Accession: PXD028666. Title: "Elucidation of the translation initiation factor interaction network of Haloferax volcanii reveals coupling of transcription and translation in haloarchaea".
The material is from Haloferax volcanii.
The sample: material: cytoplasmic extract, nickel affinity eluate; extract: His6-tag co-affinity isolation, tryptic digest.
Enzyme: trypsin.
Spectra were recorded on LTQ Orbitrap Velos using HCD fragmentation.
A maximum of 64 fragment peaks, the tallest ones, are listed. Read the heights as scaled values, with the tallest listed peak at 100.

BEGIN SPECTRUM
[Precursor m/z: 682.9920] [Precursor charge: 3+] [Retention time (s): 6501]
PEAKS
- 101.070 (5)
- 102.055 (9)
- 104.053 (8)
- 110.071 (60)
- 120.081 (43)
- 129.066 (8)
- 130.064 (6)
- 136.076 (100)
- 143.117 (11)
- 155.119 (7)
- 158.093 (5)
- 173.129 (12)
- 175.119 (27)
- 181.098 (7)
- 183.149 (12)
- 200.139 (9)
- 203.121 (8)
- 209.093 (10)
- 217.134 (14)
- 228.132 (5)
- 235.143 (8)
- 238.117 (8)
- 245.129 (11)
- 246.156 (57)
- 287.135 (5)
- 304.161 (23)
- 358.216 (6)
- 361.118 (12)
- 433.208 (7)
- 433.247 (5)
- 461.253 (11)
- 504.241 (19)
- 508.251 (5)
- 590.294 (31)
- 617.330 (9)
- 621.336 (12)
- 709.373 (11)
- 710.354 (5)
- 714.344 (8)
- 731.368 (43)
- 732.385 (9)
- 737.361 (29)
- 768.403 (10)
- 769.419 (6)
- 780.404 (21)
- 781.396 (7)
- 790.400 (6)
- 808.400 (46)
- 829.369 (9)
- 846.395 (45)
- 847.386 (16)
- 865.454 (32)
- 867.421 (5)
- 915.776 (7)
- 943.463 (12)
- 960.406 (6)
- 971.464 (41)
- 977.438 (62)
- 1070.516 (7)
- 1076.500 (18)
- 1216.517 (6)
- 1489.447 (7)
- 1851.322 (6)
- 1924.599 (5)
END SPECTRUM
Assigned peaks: 175.119 (y1), 304.161 (y2), 433.208 (y3), 504.241 (y4), 617.330 (y5), 731.368 (y6), 846.395 (y7), 977.438 (y8), 1076.500 (y9), 200.139 (b2), 461.253 (b5), 590.294 (b6), 737.361 (b7), 808.400 (b8), 971.464 (b9), 158.093 (y1-17), 287.135 (y2-17), 714.344 (y6-17), 829.369 (y7-17), 960.406 (y8-17), 120.081 (b3-18^2), 780.404 (a8), 943.463 (a9), 361.118 (int(MDN)), 102.055 (imm(E)), 104.053 (imm(M)), 136.076 (imm(Y))
Likeliest peptide: GK(me)GGFEFAYVMDNLAEER, 85%
PTMs: methylation on K2
Calculated monoisotopic mass: 2045.9517 Da
Precursor error: +1.2 ppm
Matched intensity: 61%
Bonds covered: 14 of 17
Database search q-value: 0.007
Measured neutral mass: 2045.954 Da